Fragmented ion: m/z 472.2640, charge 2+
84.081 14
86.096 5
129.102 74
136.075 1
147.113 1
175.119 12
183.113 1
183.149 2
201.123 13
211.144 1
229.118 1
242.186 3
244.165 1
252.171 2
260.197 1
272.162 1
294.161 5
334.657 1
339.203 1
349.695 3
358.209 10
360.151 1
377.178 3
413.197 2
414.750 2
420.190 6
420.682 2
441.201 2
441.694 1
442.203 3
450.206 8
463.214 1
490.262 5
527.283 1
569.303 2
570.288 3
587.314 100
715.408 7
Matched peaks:
m/z 84.081: imm K-NH3
m/z 86.096: imm L/I
m/z 175.119: y1
m/z 183.149: PL-CO internal
m/z 201.123: a2
m/z 211.144: PL internal
m/z 229.118: b2
m/z 242.186: LK internal
m/z 294.161: y5++
m/z 339.203: b3-H2O
m/z 349.695: y6-NH3++
m/z 358.209: y6++
m/z 360.151: y3-NH3
m/z 377.178: y3
m/z 414.750: y7++
m/z 490.262: y4
m/z 569.303: y5-H2O
m/z 570.288: y5-NH3
m/z 587.314: y5
m/z 715.408: y6
Matches:
- DLKPLSDR 0.99
Modified residues: none; Monoisotopic mass: 942.5134 Da; Matched intensity: 64%; Cleavages seen: 6 of 7; Source protein: 20 kDa chaperonin, chloroplastic (KIW84_040675, A0A9D4X7V9); Protein positions: 159-166; Precursor neutral mass: 942.513 Da

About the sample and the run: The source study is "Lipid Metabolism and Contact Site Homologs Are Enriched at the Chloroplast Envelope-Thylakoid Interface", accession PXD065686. The specimen is from Lathyrus oleraceus. Sample conditions: material: chloroplast membrane fraction; extract: sucrose gradient membrane fraction, in-gel tryptic digest. Digestion of the proteins employed trypsin. Measurements were performed with Orbitrap Eclipse as the instrument.